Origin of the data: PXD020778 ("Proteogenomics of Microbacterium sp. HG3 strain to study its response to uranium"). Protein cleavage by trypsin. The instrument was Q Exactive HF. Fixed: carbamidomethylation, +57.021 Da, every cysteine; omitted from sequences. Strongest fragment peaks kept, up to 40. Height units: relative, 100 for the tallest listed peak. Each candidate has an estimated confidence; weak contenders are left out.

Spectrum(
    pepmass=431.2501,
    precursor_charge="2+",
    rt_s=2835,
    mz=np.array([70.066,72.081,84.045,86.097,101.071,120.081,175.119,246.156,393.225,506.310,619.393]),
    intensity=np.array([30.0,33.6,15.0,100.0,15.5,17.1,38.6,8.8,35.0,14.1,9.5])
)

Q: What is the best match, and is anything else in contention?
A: QNLLFAR, 99%

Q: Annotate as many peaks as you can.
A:
y1	175.119
y2	246.156
y3	393.225
y4	506.310
y5	619.393
a1	101.071
immonium Q-NH3	84.045
immonium L/I	86.097
immonium F	120.081

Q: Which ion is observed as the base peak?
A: m/z 86.097 = immonium L/I; the immonium ion of leucine or isoleucine.

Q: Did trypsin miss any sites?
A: No missed cleavages.

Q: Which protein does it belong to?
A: Thiol reductant ABC exporter subunit CydC (MTE01_12590, A0A4Y3QJ91, Microbacterium testaceum), residues 438 to 444 (shared; other genes: 3).

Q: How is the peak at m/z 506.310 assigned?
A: m/z 506.310, ion y4, the last 4 residues (LFAR), charge 1+.